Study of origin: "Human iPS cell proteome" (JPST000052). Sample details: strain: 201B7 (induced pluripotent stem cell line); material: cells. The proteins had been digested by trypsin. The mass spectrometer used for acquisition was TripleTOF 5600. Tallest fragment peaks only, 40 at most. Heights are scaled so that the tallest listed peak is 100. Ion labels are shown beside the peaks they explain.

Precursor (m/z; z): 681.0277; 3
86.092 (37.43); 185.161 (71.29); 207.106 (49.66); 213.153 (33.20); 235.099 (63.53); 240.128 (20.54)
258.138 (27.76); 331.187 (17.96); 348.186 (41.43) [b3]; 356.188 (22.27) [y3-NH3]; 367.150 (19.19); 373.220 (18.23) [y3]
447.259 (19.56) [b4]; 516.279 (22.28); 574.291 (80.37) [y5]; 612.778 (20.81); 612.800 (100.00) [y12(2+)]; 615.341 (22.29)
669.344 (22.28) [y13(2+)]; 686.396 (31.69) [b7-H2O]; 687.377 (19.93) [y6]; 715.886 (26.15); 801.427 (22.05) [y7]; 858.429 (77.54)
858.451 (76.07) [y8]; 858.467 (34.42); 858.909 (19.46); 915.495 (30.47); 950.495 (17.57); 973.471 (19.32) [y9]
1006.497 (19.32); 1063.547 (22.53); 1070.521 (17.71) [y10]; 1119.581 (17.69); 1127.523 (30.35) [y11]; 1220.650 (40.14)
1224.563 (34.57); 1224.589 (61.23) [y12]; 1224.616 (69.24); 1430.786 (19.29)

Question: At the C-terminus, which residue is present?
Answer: Arginine [R].

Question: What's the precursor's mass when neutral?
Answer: A neutral mass of 2040.061 Da follows from (m/z − 1.00728) × 3.

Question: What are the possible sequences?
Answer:
  SFLVASVLPGPDGNINSPTR, confident